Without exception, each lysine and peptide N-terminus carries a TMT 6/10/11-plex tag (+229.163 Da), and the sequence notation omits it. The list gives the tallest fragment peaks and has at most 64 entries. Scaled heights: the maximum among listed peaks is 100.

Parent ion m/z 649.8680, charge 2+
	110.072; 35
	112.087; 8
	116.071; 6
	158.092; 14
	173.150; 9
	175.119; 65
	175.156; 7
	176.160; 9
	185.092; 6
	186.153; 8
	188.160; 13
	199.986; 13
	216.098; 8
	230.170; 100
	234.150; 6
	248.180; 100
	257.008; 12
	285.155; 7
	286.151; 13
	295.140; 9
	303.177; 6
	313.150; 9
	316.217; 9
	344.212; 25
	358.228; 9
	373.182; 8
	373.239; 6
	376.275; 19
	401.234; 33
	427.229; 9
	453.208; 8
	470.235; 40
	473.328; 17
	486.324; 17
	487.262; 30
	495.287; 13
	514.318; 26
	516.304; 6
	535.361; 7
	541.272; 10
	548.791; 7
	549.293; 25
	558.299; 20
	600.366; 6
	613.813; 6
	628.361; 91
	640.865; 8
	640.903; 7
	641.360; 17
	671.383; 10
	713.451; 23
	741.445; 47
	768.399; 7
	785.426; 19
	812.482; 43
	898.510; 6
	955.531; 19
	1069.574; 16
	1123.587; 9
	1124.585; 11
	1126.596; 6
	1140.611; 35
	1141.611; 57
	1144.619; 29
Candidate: NGINIAPSQR [firm]
Modifications: only the fixed ones
Calculated mass: 1297.7305 Da
Error: -7.0 ppm
Share of listed intensity explained: 60%
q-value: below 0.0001
Precursor neutral mass: 1297.721 Da
Order not shown by the fragments: P7-S8
Fragment matches: immonium R-NH3 112.09 | y1-NH3 158.09 | y1 175.12 | internal PS 185.09 | internal SQ 216.10 | intact tag 230.17 | internal GIN 285.16 | y2-NH3 286.15 | internal PSQ-H2O 295.14 | y2 303.18 | internal PSQ 313.15 | a1 316.22 | b1 344.21 | y3-NH3 373.18 | a2 373.24 | b2 401.23 | y4-NH3 470.24 | a3 486.32 | y4 487.26 | b3 514.32 | y5-NH3 541.27 | y5 558.30 | a4 600.37 | b4 628.36 | prec-H2O++ 640.87 | prec-NH3++ 641.36 | y6 671.38 | a5 713.45 | b5 741.45 | y7-NH3 768.40 | y7 785.43 | b6 812.48 | y8 898.51 | y9 955.53

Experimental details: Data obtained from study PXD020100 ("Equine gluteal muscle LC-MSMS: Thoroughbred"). Sample organism: Equus caballus. Sample conditions: strain: Thoroughbred; material: gluteus medius muscle; mixed groups: 5 RER-susceptible and 5 control horses in one TMT11 multiplex. The digestion used trypsin. The mass spectrometer used for acquisition was Q Exactive HF.